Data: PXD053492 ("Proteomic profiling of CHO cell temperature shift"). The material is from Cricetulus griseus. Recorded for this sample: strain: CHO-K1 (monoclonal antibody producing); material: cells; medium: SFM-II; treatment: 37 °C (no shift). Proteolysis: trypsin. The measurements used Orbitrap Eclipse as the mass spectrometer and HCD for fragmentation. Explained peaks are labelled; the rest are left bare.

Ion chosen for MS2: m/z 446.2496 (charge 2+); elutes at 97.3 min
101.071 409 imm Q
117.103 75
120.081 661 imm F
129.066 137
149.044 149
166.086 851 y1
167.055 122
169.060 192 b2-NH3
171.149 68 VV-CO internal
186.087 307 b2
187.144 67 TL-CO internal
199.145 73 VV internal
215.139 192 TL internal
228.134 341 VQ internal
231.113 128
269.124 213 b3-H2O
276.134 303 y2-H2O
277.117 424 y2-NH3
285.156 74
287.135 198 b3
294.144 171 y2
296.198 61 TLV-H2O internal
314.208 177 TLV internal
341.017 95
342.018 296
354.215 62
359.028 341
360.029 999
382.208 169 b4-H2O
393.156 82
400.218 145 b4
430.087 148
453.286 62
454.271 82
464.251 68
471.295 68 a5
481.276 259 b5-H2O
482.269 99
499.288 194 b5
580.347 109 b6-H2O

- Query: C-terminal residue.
  Phenylalanine (F)

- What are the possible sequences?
  GQTLVVQF
Probability correct: 99%
Other contenders: none in contention

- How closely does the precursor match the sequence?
  Calc. m/z 446.2504, error -1.7 ppm.

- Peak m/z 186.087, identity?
  m/z: 186.087 | Ion: b2 | Description: the first 2 residues (GQ), charge 1+

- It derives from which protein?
  Calreticulin (CALR, Q8K3H7), residues 88 to 95; number of other genes with the same peptide: 1.